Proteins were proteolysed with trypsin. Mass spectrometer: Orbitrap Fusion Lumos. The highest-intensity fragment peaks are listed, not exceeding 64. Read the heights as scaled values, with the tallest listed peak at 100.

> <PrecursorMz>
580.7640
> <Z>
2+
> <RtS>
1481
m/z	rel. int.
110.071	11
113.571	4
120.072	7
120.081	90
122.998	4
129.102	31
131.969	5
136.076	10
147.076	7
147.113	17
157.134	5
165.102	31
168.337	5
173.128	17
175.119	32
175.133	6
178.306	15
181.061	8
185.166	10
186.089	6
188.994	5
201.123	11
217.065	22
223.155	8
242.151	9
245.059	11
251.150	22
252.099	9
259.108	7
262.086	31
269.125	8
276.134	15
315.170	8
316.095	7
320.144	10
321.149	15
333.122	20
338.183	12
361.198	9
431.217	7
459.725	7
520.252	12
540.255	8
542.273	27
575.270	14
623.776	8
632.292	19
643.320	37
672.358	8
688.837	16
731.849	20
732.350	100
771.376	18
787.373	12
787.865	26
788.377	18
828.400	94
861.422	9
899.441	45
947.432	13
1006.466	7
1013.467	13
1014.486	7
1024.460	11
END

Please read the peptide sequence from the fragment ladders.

For the precursor at m/z 580.7640 in charge state 2+, the neutral mass is 1159.513 Da.

Series: y; read from: C-terminus; start: water plus a proton (19.018):
y1 175.119: +156.101 = R
y2 338.183: +163.064 = Y
y4 542.273: +204.090 = a gap that fits F + G (order open)
y5 643.320: +101.047 = T
y6 771.376: +128.056 = Q
y7 828.400: +57.024 = G
y8 899.441: +71.041 = A
y9 1013.467: +114.026 = N
Subtracting the last y ion from MH+: 147.05 = M(+15.99)

From the N-terminus, the b series, with one proton (1.007) as its origin:
b2 262.086: +261.079 = a gap that fits M(+15.99) + N (order open)
b3 333.122: +71.036 = A

The steps fix M(ox)NAGQT[204.090]YR, where a mass stands for residues that they leave open.

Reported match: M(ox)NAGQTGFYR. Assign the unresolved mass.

- GF: calculated 204.090, observed 204.090
Calculated mass 1159.508 Da; observed 1159.513 Da.

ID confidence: 0.99
Annotated peaks: {"y_1": 175.119, "y_2": 338.183, "y_4": 542.273, "y_5": 643.320, "y_6": 771.376, "y_7": 828.400, "y_8": 899.441, "y_9": 1013.467, "b_2": 262.086, "b_3": 333.122, "b_2-NH3": 245.059, "b_3-CH4SO": 269.125, "b_3-NH3": 316.095, "int(NA)": 186.089, "imm F": 120.081, "imm Y": 136.076}